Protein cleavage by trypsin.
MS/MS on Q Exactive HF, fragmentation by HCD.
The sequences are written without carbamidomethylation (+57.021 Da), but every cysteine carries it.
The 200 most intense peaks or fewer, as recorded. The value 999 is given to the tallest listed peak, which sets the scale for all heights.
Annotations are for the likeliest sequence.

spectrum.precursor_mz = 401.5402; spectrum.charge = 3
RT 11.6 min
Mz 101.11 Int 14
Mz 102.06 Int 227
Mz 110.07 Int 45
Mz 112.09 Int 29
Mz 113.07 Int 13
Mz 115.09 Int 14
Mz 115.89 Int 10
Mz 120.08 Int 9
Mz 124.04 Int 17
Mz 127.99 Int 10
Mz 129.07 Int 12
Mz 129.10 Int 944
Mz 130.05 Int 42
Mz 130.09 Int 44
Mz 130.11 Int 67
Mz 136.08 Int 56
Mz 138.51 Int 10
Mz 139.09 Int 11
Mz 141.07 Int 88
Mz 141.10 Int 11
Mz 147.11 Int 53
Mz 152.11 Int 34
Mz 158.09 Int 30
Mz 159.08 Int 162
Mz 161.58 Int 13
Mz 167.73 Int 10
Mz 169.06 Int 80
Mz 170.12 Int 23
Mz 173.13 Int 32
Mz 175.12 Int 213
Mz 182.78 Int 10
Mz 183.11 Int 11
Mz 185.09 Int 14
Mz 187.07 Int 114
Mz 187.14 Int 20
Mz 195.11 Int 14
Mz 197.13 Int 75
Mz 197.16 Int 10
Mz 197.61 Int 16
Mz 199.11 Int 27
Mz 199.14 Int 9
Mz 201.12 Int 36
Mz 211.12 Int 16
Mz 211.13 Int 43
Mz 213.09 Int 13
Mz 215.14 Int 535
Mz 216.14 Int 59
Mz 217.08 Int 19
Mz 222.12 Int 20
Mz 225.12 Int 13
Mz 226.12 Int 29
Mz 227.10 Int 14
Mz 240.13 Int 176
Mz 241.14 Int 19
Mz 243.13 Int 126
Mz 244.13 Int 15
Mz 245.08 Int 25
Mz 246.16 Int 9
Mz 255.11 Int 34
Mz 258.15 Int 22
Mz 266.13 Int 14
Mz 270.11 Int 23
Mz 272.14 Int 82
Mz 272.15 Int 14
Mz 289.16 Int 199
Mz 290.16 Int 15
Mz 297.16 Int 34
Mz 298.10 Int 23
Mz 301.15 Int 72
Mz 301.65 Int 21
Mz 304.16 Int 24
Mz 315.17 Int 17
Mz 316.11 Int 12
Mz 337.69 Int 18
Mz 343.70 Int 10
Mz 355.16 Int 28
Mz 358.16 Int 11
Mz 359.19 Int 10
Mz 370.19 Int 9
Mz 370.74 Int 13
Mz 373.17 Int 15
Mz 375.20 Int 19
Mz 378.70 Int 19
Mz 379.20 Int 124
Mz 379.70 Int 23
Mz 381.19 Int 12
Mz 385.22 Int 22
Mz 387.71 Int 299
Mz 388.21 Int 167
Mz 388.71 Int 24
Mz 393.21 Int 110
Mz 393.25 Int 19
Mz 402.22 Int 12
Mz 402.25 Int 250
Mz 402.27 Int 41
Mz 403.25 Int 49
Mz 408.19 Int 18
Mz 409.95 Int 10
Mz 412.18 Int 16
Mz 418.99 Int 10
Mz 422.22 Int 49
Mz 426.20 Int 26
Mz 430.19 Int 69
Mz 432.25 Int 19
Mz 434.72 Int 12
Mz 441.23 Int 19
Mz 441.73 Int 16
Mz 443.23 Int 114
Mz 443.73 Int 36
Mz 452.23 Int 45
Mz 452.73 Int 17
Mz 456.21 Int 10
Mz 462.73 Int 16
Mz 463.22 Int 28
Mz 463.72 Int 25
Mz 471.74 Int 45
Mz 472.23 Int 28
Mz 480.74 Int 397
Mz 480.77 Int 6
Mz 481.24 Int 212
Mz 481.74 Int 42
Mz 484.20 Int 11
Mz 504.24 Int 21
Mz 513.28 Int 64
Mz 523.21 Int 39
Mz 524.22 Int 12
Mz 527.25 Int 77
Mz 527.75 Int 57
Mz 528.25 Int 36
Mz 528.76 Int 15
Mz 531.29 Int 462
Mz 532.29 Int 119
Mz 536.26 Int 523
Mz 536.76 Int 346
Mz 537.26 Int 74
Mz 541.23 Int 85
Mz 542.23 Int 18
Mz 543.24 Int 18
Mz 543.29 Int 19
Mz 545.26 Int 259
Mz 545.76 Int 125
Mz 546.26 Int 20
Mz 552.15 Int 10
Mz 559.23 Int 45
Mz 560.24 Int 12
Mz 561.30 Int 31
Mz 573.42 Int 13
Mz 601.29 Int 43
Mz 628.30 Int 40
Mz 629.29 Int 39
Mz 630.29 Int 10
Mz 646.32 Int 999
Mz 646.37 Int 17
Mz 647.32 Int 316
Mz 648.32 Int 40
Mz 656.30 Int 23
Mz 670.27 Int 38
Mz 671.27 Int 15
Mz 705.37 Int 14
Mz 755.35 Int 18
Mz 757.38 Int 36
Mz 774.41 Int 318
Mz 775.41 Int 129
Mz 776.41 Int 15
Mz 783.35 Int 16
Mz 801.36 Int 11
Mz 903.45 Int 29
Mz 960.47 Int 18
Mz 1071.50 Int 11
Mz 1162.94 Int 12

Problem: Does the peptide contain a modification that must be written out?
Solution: No, none to report.

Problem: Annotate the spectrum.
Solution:
- 175.12: y1
- 289.16: y2
- 531.29: y4
- 646.32: y5
- 774.41: y6
- 387.71: y6++
- 903.45: y7
- 452.23: y7++
- 960.47: y8
- 480.74: y8++
- 545.26: y9++
- 243.13: b2
- 801.36: b7
- 158.09: y1-NH3
- 272.14: y2-NH3
- 385.22: y3-NH3
- 513.28: y4-H2O
- 628.30: y5-H2O
- 629.29: y5-NH3
- 757.38: y6-NH3
- 378.70: y6-H2O++
- 379.20: y6-NH3++
- 443.23: y7-H2O++
- 471.74: y8-H2O++
- 472.23: y8-NH3++
- 1071.50: y9-H2O
- 536.26: y9-H2O++
- 225.12: b2-H2O
- 783.35: b7-H2O
- 215.14: a2
- 159.08: internal-EG-CO
- 169.06: internal-EG-H2O
- 187.07: internal-EG
- 217.08: internal-DE-CO
- 240.13: internal-EK-H2O
- 244.13: internal-KD
- 245.08: internal-DE
- 258.15: internal-EK
- 297.16: internal-GEK-H2O
- 298.10: internal-EGE-H2O
- 315.17: internal-GEK
- 316.11: internal-EGE
- 355.16: internal-EKD-H2O
- 358.16: internal-DEI
- 373.17: internal-EKD
- 430.19: internal-GEKD
- 101.11: K immonium
- 102.06: E immonium
- 112.09: R-NH3 immonium
- 216.14: a2 M+1
- 241.14: internal-EK-H2O M+1
- 290.16: y2 M+1
- 379.70: y6-NH3++ M+1
- 388.21: y6++ M+1
- 388.71: y6++ M+2
- 443.73: y7-H2O++ M+1
- 452.73: y7++ M+1
- 481.24: y8++ M+1
- 481.74: y8++ M+2
- 532.29: y4 M+1
- 536.76: y9-H2O++ M+1
- 537.26: y9-H2O++ M+2
- 545.76: y9++ M+1
- 546.26: y9++ M+2
- 630.29: y5-NH3 M+1
- 647.32: y5 M+1
- 648.32: y5 M+2
- 775.41: y6 M+1
- 776.41: y6 M+2

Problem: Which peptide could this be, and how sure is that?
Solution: LEGEKDEINR
Estimated confidence: very high
Runners-up: none close

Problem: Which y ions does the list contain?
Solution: y1, y2, y4, y5, y6, y7, y8 and y9.

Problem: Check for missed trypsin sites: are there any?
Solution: 1, located after K5.

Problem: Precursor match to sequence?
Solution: The calculated m/z comes out at 401.5386, for an error of +4.1 ppm.